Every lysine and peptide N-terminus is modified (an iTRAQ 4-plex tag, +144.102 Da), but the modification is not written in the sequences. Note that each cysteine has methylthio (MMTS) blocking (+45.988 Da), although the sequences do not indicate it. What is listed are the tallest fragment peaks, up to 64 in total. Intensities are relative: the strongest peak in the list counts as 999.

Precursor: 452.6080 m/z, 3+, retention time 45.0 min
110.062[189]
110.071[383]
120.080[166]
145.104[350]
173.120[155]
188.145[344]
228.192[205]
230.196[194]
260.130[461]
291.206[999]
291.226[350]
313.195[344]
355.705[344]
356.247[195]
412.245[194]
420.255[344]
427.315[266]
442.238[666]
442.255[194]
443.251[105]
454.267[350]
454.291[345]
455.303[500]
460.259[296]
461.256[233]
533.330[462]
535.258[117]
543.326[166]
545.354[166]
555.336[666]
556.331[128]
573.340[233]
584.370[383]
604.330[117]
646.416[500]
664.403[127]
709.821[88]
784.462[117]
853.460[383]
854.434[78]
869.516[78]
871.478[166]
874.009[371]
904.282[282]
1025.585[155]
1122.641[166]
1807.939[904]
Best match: DLSIHLLEK (good, 95%)
Modified residues: only the fixed ones | Mass error: -3.1 ppm | Matched intensity: 26% | Cleavages seen: 5 of 8 | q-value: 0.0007 | Neutral mass: 1354.802 Da
Peak labels: y2 = 420.255; y4 = 646.416; b3 = 460.259; b4 = 573.340; b5++ = 355.705; b6++ = 412.245; b3-H2O = 442.238; b4-H2O = 555.336; Imm-H = 110.071

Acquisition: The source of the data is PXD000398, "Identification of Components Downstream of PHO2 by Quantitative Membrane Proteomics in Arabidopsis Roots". Species of origin: Arabidopsis thaliana. Experimental condition: material: root; fraction: SCX fraction 48. Protease used: trypsin. Acquisition instrument: TripleTOF 5600.